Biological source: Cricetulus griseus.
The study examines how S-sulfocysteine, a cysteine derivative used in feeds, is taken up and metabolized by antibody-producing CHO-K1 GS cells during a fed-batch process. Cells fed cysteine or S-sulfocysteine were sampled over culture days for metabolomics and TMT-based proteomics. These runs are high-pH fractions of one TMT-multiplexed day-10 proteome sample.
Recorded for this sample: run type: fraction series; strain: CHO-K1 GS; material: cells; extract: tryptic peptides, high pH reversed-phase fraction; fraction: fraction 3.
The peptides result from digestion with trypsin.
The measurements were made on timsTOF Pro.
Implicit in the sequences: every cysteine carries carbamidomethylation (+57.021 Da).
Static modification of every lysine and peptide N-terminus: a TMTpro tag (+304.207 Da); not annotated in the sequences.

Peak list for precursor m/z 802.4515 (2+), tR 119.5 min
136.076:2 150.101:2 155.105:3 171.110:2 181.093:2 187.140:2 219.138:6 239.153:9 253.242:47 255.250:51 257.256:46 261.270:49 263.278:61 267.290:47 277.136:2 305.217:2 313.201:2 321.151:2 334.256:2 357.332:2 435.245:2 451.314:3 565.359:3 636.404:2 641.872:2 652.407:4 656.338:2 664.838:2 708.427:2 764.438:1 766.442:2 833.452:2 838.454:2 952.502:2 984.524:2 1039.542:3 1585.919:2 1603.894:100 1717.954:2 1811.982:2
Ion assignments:
m/z 451.314: y1+
m/z 565.359: b2+
m/z 652.407: b3+
m/z 766.442: y3+
m/z 838.454: b5+
m/z 952.502: y5+
m/z 1039.542: y6+
m/z 1603.894: p+
Shortlist:
1. FLSGEEWK | probable
PTMs: only the fixed ones; Formula: C63[13C]14H116N12[15N]4O20; Theoretical neutral mass: 1602.8903 Da; Mass error: -1.1 ppm; Explained intensity: 25%; Cleavages seen: 4 of 7; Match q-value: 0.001; Order not shown by the fragments: F1-L2, G4-E5, E6-W7